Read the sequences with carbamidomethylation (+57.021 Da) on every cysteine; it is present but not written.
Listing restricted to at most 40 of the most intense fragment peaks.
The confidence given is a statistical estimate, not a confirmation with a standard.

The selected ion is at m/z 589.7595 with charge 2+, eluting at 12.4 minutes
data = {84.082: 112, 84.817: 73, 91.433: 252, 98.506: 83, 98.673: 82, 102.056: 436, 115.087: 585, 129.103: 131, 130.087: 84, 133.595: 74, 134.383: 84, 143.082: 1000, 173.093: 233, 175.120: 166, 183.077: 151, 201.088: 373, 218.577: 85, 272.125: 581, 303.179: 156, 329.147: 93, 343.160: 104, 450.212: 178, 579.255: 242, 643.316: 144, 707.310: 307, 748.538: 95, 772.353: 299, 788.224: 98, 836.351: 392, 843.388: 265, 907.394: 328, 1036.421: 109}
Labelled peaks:
y1 +R: 175.120
y2 +Q: 303.179
y3 +M[Oxidation]: 450.212
y4 +E: 579.255
y5 +Q: 707.310
y6 +E: 836.351
y7 +A: 907.394
y8 +E: 1036.421
b2 +AA: 143.082
b3 +E: 272.125
b4 +A: 343.160
y5-CH4SO: 643.316
y6-CH4SO: 772.353
a2: 115.087
AE-CO internal: 173.093
AE-H2O internal: 183.077
AE internal: 201.088
AEQ internal: 329.147
Imm-E: 102.056
Peptide: AAEAEQEM[Oxidation]QR (prob. 99%)
Molecular formula: C45H75N15O20S | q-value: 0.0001 | Protein match: Merlin (Nf2, P46662) | Protein positions: 402-411 | Organism: Mus musculus

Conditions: Organism of origin: Mus musculus. The sample: strain: B16F10; material: cells; genotype: stable expression of TurboID-MFN2; extract: streptavidin pull-down of biotinylated proteins. Proteolytic enzyme: trypsin. The peptide ions were fragmented by HCD; the mass spectrometer was Q Exactive.